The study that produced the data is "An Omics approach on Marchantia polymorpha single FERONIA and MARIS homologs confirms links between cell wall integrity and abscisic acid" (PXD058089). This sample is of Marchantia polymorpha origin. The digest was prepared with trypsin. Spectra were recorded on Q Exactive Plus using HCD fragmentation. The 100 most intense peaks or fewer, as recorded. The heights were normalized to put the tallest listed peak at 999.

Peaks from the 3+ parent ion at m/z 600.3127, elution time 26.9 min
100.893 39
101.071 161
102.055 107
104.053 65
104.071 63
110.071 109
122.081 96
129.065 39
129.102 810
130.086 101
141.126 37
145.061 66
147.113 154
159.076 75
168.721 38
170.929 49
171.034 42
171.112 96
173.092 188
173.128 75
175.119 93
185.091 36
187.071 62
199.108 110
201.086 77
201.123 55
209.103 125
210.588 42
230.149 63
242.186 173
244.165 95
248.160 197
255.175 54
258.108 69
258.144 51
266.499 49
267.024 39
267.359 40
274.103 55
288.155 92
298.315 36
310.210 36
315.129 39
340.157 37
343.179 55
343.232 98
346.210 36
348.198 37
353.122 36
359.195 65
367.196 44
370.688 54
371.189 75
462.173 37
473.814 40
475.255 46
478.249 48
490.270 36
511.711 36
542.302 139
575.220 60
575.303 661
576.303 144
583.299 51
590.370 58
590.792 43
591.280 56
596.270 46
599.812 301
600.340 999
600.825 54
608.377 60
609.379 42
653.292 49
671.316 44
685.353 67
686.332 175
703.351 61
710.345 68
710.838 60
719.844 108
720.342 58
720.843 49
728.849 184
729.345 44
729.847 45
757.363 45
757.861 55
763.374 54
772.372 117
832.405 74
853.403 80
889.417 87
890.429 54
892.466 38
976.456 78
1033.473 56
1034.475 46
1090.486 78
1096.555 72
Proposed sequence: IKTPPATGGSGEQPTETK (99%)
Modifications: none | Chemical formula: C76H127N21O29 | Calculated mass: 1797.9109 Da | Neutral mass: 1797.916 Da
Fragment annotation: 101.071 imm. Q, 102.055 imm. E, 129.102 y1-H2O, 130.086 y1-NH3, 147.113 y1, 230.149 y2-H2O, 242.186 b2, 248.160 y2, 274.103 SGE internal, 288.155 y5++, 315.129 GEQ internal, 343.179 y6-H2O++, 343.232 b3, 346.210 b7-H2O++, 359.195 y3-H2O, 367.196 TPPA internal, 475.255 b11-H2O++, 478.249 y4, 575.303 y5, 576.303 y5 isotope, 590.370 b6-H2O, 596.270 y12++, 608.377 b6, 609.379 b6 isotope, 671.316 y14-H2O++, 685.353 y6-H2O, 686.332 y6-NH3, 703.351 y6, 719.844 y15-H2O++, 720.342 y15-H2O++ isotope, 720.843 y15-H2O++ 2nd isotope, 728.849 y15++, 729.345 y15++ isotope, 729.847 y15++ 2nd isotope, 832.405 y7, 889.417 y8, 976.456 y9, 1033.473 y10, 1034.475 y10 isotope, 1090.486 y11, 1096.555 b12